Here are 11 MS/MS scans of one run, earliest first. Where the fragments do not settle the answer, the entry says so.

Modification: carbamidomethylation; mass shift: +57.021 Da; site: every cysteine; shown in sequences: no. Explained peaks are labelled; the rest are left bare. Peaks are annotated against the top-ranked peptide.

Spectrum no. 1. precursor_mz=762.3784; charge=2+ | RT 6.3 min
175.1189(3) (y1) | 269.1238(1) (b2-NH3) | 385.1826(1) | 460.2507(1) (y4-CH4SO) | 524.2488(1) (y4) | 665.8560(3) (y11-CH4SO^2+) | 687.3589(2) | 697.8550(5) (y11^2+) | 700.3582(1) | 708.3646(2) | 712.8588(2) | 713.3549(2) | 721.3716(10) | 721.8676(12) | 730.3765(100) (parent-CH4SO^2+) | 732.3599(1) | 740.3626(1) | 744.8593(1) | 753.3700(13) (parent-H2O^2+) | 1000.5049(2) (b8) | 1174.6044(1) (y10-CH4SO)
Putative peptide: EREQTKVEM[+15.9949]TTR (confidence 90%)
Elemental formula: C60H106N20O24S | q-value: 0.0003 | Source protein: Anion exchange protein 3 (SLC4A3, P48751) | Position in protein: 638-649 | Protein's organism: Homo sapiens

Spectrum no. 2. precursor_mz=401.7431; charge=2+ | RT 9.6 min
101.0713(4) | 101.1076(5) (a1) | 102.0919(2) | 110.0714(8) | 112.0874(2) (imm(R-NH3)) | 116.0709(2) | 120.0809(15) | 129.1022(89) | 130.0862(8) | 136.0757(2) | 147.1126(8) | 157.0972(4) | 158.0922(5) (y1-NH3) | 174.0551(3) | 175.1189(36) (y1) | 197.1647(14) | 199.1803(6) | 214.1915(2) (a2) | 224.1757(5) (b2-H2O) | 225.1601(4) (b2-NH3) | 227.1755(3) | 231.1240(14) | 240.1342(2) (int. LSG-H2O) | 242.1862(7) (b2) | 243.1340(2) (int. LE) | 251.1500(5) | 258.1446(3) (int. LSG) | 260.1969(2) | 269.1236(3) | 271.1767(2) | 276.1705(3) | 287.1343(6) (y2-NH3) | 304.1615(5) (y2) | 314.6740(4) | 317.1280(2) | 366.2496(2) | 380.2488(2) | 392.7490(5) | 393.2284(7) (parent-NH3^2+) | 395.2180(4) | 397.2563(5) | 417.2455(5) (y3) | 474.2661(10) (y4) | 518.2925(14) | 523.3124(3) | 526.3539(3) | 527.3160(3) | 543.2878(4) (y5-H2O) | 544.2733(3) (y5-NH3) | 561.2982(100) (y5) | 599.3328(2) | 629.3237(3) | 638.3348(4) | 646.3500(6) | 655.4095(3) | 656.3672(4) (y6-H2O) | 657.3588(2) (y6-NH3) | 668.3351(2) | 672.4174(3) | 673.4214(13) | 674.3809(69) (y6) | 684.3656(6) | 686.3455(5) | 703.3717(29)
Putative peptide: KLSGLER (confidence 98%)
Elemental formula: C34H63N11O11 | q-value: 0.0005

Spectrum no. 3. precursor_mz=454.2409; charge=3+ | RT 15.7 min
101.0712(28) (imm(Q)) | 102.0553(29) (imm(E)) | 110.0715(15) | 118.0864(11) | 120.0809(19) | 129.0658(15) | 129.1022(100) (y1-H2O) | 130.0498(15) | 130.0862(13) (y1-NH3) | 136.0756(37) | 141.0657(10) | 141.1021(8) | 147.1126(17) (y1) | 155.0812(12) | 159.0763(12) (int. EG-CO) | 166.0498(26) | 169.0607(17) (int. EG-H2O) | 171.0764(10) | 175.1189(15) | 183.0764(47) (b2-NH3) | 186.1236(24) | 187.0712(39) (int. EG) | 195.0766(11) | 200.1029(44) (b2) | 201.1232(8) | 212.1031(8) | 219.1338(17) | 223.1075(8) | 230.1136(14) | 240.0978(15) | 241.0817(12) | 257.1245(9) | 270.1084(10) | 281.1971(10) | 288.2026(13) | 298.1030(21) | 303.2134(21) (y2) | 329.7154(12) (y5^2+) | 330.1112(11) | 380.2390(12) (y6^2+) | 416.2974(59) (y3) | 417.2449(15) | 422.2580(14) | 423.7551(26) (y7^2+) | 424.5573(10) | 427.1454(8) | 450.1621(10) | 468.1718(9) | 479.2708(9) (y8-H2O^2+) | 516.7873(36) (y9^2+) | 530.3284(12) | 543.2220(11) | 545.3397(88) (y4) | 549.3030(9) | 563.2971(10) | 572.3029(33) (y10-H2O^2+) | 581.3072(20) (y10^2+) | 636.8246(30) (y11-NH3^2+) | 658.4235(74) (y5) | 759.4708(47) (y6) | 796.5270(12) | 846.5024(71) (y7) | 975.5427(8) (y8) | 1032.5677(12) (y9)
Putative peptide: AQEGESTLEIRK (confidence 99%)
Elemental formula: C56H97N17O22 | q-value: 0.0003 | Source protein: Transforming acidic coiled-coil-containing protein 2 (TACC2, O95359) | Position in protein: 735-746 | Protein's organism: Homo sapiens

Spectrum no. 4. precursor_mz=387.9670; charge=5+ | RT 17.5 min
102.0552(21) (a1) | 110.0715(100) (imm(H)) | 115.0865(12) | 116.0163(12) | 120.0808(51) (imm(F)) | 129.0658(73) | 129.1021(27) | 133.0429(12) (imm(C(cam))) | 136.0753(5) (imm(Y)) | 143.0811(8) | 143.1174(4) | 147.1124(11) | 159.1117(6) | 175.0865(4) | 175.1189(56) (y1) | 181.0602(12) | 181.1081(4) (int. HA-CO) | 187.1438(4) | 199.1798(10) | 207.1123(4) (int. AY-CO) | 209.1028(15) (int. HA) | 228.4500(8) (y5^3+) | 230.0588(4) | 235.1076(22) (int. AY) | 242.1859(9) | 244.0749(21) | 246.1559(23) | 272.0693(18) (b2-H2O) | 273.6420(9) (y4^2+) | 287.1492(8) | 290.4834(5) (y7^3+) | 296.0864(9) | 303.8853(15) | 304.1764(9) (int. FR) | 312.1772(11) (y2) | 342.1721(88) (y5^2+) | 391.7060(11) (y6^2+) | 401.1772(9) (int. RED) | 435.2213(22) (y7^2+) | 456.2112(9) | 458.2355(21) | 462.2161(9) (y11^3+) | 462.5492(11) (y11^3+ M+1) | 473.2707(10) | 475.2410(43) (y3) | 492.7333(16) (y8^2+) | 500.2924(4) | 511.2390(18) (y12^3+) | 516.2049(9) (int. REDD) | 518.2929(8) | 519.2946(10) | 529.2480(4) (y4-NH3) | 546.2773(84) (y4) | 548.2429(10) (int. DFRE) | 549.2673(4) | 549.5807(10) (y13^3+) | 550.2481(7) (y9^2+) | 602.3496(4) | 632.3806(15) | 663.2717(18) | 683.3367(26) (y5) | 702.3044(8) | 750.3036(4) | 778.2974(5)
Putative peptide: ECDFREDDSVHAYHR (confidence 99%)
Elemental formula: C80H114N26O29S | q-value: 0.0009 | Source protein: Endonuclease G, mitochondrial (ENDOG, Q14249) | Position in protein: 112-126 | Protein's organism: Homo sapiens

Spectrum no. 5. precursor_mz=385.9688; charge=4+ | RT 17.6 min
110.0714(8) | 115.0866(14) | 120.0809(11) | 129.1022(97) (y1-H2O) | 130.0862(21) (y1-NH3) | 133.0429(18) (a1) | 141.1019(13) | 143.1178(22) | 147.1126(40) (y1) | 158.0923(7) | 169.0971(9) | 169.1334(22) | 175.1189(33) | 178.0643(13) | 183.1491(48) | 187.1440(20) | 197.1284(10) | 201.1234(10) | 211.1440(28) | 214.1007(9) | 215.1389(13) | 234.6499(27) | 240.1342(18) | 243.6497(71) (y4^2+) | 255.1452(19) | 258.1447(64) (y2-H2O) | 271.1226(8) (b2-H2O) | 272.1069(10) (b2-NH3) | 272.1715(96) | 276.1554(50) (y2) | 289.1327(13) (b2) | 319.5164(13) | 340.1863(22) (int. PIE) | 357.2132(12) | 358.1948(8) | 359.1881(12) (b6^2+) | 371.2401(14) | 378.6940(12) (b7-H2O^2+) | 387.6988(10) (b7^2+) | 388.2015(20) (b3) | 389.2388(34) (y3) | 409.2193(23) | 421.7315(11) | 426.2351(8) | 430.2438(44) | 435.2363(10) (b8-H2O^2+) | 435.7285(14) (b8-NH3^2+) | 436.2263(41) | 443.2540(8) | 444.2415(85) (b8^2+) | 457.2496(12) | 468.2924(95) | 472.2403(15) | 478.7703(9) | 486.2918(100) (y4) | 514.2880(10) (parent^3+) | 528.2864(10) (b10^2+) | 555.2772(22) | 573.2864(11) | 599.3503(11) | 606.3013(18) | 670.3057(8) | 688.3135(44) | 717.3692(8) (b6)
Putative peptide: CKVSNKGLPAPIEK (confidence 99%)
Elemental formula: C67H117N19O20S | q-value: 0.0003 | Source protein: Immunoglobulin heavy constant gamma 2 (IGHG2, P01859) | Position in protein: 200-213 | Protein's organism: Homo sapiens

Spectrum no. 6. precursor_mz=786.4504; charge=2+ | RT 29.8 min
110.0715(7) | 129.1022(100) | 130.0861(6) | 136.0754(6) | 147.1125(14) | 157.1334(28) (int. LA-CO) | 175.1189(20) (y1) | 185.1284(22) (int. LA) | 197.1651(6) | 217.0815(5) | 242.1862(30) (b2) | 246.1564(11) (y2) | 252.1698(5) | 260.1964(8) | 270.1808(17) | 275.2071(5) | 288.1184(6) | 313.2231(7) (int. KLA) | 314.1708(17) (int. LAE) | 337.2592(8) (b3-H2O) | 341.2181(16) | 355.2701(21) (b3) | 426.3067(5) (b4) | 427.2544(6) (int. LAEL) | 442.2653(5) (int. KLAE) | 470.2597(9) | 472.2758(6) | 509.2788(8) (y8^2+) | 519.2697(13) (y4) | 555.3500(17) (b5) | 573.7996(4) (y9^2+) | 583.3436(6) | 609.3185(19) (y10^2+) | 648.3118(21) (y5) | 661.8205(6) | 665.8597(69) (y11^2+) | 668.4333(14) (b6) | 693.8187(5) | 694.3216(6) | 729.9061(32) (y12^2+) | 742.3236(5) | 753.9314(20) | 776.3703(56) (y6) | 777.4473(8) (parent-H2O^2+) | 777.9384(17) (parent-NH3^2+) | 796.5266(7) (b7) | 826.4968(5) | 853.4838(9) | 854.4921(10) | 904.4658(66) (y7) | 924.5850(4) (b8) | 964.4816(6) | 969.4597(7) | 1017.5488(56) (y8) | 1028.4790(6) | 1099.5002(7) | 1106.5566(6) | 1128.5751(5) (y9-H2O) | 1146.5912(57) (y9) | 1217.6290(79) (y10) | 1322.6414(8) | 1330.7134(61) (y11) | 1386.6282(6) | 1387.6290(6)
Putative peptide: LKLAELKQECLAR (confidence 99%)
Elemental formula: C68H122N20O20S | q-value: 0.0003 | Source protein: SAP domain-containing ribonucleoprotein (SARNP, P82979) | Position in protein: 11-23 | Protein's organism: Homo sapiens

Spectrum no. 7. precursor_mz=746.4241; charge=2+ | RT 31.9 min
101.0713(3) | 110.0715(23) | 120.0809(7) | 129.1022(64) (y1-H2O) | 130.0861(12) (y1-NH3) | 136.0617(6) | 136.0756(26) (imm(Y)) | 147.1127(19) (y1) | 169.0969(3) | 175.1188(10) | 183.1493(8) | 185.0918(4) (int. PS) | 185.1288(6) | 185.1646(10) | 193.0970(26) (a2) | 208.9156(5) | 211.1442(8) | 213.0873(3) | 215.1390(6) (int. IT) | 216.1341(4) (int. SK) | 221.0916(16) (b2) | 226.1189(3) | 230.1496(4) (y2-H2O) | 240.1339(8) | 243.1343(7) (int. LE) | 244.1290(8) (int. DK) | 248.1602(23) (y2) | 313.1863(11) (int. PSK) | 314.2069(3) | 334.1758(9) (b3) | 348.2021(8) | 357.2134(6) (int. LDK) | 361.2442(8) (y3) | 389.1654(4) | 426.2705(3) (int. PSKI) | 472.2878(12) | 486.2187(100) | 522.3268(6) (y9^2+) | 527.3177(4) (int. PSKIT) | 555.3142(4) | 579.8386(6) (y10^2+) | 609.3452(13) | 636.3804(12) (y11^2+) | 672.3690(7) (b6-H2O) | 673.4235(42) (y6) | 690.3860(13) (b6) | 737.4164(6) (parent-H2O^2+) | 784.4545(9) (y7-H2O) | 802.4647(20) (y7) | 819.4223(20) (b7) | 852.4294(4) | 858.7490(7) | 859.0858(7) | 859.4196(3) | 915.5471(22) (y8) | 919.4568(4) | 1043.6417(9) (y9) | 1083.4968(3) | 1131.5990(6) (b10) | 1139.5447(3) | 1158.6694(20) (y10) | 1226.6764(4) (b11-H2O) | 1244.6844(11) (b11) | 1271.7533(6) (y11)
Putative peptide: GYLDKLEPSKITK (confidence 99%)
Elemental formula: C68H114N16O21 | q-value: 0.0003 | Source protein: ATP synthase F(1) complex subunit alpha, mitochondrial (ATP5F1A, P25705) | Position in protein: 494-506 | Protein's organism: Homo sapiens

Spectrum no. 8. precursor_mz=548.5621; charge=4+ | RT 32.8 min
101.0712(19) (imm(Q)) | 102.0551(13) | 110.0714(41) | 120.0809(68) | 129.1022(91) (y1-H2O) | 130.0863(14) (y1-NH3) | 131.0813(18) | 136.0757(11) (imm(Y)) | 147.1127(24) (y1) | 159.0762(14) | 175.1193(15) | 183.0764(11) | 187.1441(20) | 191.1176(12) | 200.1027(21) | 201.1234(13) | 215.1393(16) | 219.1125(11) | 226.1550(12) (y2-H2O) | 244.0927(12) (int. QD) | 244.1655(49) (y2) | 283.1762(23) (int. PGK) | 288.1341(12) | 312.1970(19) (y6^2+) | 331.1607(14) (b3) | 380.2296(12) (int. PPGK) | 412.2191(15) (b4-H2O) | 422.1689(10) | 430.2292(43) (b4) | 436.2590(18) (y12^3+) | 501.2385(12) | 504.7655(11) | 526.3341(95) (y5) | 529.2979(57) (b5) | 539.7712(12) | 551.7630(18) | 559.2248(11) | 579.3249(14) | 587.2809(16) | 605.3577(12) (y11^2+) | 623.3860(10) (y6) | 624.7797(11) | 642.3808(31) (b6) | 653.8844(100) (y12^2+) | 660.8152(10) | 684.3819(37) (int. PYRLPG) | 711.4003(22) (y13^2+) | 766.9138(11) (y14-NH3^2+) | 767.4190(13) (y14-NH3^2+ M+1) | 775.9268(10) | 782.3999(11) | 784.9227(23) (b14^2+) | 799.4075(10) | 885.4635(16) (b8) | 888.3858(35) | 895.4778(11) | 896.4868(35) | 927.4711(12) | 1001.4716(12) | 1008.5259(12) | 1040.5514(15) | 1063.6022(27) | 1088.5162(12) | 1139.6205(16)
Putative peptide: SDKVVIQDPYRLPGPPGKPK (confidence 99%)
Elemental formula: C100H163N27O28 | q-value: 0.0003 | Source protein: Titin (TTN, Q8WZ42) | Position in protein: 16514-16533 | Protein's organism: Homo sapiens

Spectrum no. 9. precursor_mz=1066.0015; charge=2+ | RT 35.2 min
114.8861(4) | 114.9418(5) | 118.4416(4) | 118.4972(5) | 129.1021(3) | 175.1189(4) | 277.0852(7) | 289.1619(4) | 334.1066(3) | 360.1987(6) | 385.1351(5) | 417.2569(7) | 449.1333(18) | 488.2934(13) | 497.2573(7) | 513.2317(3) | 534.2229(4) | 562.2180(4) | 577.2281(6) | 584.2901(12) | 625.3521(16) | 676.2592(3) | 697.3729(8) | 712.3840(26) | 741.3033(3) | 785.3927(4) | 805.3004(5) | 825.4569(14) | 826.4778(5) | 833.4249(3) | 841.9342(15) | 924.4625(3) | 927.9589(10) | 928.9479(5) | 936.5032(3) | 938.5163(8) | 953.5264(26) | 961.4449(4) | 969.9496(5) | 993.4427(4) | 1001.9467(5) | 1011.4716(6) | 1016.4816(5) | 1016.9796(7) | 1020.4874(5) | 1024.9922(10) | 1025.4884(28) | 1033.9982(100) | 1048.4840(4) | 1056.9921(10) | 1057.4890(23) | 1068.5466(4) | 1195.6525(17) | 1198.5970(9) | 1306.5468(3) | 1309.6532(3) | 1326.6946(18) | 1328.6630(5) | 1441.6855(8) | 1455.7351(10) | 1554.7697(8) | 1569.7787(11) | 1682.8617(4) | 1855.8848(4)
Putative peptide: no confident match

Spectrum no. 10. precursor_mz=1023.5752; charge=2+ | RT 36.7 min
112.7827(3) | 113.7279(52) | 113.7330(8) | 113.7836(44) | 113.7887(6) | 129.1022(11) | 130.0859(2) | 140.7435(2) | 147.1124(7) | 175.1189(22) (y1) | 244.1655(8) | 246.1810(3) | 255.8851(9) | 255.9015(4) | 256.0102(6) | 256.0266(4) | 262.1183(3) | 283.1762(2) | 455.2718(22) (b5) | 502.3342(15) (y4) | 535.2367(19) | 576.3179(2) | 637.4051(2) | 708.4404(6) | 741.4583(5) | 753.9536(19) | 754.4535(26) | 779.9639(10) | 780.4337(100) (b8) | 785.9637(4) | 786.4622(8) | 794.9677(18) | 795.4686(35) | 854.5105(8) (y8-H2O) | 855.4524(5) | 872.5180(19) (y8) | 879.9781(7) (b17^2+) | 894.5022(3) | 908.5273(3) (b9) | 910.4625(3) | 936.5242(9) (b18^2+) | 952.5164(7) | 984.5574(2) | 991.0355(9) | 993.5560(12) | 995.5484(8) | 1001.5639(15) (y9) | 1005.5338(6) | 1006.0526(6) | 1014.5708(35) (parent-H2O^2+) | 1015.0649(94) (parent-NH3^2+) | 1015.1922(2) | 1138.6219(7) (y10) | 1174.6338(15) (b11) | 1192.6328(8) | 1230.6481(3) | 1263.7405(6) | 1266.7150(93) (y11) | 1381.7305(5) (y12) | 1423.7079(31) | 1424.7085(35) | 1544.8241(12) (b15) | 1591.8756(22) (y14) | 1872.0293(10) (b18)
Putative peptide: AAVGRPLDKHEGALETLLR (confidence 99%)
Elemental formula: C89H152N28O27 | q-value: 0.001 | Source protein: Programmed cell death 6-interacting protein (PDCD6IP, Q8WUM4) | Position in protein: 52-70 | Protein's organism: Homo sapiens

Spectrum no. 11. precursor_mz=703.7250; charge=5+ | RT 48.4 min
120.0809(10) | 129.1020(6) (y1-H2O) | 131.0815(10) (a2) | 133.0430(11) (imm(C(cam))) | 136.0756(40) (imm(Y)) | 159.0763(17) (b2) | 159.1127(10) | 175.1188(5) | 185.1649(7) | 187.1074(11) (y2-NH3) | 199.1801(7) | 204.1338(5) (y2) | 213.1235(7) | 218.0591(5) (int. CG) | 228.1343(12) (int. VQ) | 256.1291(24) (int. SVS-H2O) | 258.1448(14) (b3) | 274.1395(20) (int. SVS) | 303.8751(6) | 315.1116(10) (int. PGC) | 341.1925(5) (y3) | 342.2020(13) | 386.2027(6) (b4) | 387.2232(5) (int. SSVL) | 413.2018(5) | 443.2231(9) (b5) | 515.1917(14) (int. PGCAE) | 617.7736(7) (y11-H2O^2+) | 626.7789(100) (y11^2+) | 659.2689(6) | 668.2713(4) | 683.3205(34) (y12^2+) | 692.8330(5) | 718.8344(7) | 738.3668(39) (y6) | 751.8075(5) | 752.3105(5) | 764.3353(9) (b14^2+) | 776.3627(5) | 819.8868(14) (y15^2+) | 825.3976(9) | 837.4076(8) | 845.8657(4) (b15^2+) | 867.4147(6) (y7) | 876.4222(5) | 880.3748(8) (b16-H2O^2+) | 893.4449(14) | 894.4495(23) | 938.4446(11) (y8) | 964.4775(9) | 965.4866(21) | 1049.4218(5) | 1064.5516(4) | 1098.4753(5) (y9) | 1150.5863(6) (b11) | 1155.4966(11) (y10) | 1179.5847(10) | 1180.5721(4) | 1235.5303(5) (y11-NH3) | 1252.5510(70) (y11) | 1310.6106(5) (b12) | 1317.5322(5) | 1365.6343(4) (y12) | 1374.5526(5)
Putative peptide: SAVQGPPERDLCGCYSVSSVLPGCAEPWNHGK (confidence 99%)
Elemental formula: C149H228N44O49S3 | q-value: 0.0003 | Source protein: Immunoglobulin heavy constant alpha 1 (IGHA1, P01876) | Position in protein: 169-200 | Protein's organism: Homo sapiens

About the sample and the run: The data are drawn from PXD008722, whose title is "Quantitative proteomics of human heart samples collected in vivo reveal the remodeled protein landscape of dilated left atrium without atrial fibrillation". Sample source (organism): Homo sapiens. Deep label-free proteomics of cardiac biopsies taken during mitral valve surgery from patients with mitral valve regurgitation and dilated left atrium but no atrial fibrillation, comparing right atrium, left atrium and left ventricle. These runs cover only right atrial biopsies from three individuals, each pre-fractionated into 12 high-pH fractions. Sample conditions: material: right atrium biopsy; clinical group: mitral valve regurgitation; fraction: 10. Protease for the digest: trypsin. Instrument: Q Exactive; fragmentation: HCD.